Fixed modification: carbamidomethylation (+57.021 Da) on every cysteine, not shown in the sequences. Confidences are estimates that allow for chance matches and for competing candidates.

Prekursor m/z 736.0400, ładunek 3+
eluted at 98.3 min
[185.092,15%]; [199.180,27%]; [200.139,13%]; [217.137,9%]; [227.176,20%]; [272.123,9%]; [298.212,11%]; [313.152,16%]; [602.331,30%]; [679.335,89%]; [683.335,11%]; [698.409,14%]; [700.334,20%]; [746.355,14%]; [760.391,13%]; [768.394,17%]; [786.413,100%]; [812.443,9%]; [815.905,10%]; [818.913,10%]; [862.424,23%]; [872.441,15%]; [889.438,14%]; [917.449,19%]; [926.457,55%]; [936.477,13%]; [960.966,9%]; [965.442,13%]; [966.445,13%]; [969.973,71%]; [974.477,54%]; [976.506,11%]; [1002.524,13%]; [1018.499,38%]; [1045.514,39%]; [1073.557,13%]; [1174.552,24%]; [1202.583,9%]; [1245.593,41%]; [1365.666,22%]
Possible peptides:
1. AVPSGASTGIYEALELRDNDK	99%
Modifications: none | Calculated mass: 2205.0913 Da | Matched intensity: 45% | Protein: Alpha-enolase (ENO1, P06733) | Residues: 34-54 | Organism: Homo sapiens | Observed mass: 2205.098 Da
Assignments: 313.152 = int PSGA | 679.335 = y19 3+ | 683.335 = y11 2+ | 760.391 = y6 | 768.394 = y13 2+ | 818.913 = y14 2+ | 862.424 = y15 2+ | 889.438 = y7 | 917.449 = y17-H2O 2+ | 926.457 = y17 2+ | 960.966 = y18-H2O 2+ | 969.973 = y18 2+ | 1002.524 = y8 | 1018.499 = y19 2+ | 1073.557 = y9 | 1365.666 = y11

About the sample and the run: The biological material was derived from Homo sapiens. The sample: run type: fraction series; material: cell lysate tryptic digest; method: 2D SCX-RP UHPLC-MS/MS, long gradients; fraction: SCX 50 mM salt step. The spectra were recorded with HCD fragmentation.